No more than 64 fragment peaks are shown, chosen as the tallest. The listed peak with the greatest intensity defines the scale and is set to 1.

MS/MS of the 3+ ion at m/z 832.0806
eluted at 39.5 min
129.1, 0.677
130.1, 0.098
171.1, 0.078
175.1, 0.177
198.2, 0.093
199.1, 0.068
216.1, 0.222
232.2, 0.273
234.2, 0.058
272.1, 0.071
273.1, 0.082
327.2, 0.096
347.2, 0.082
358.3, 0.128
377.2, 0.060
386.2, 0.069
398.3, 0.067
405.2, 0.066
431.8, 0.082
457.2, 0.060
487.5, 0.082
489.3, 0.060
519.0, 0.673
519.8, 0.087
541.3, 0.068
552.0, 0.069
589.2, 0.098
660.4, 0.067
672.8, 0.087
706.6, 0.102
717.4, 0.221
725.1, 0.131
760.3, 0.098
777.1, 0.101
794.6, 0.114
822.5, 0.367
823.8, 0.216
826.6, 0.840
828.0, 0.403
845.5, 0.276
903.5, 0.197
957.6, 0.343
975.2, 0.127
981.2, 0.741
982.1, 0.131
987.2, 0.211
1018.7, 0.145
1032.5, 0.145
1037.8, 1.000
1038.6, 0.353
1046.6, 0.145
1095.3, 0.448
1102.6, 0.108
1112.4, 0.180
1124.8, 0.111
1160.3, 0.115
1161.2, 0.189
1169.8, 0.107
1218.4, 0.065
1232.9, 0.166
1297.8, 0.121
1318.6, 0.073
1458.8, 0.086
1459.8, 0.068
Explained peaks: 129.1 a1; 175.1 y1; 272.1 b2; 431.8 y7++; 519.0 y9++; 541.3 y15+++; 672.8 b13++; 725.1 y13++; 760.3 y14++ or b7-NH3; 845.5 y7-NH3; 1038.6 y20++; 1046.6 b10; 1112.4 y21++; 1169.8 y22++; 1458.8 b14; 1459.8 b14 isotope
Rank 1: RDFASEAPTAPLSDACPLSPHRR
Conf.: firm, 99%
Elemental formula: C106H168N34O34S; Calculated monoisotopic mass: 2493.2183 Da; Precursor mass error: +0.7 ppm; Explained intensity: 27%; Bonds covered: 9 of 22; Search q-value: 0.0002; Measured neutral mass: 2493.220 Da

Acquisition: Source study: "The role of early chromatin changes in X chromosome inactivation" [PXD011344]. The sample derives from Mus musculus. Nuclear extracts, anti-FLAG M2 magnetic bead IP, on-bead trypsin/LysC digestion, C18 StageTip desalting; nano-LC on 50 cm C18 column, 100 min gradient, Orbitrap Fusion with HCD fragmentation and ion trap MS2; label-free quantification. Conditions of this sample: strain: TX1072 female embryonic stem cell line or derived clone; material: embryonic stem cell nuclear extract; extract: anti-FLAG immunoprecipitation, on-bead digest. The proteins were cleaved with trypsin. These are HCD spectra acquired on Orbitrap Fusion. Fragments were measured at unit resolution, so match them within 0.5 m/z.